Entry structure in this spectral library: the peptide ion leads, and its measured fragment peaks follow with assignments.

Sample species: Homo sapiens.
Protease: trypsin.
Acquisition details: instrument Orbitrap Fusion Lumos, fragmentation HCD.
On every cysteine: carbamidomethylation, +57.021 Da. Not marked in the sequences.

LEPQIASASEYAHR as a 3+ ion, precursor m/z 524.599
133.644 63
136.075 420 Imm-Y
136.085 67
147.112 154
157.133 85
159.091 122
175.119 274 y1
178.213 969
178.232 160
181.108 130
191.118 108
197.129 123
198.123 138 internal PQ-CO
205.513 83
209.102 306
214.153 91
215.139 999 a2
217.508 78
226.118 918 internal PQ
231.764 90
243.134 480 b2
273.643 151 y4(2+)
301.960 83
312.176 116 y2
339.204 300 internal PQI
358.180 216
366.177 115
372.182 98
383.213 263 y3
388.277 120
401.688 138
438.215 153
443.891 504 y12(3+)
444.554 96
460.713 99 y8(2+)
487.230 97 y9-H2O(2+)
496.235 152 y9(2+)
546.281 460 y4
573.227 151
578.290 147
607.798 230 y11-H2O(2+)
644.267 246
647.812 127
656.815 124 y12-NH3(2+)
665.333 521 y12(2+)
666.346 158
675.313 235 y5
715.354 333
732.369 123
757.352 178
762.355 414 y6
802.361 131
814.426 219
833.399 240 y7
858.428 107
920.427 539 y8
927.482 105
928.541 102
991.459 709 y9
1104.546 685 y10
Probability correct: 99%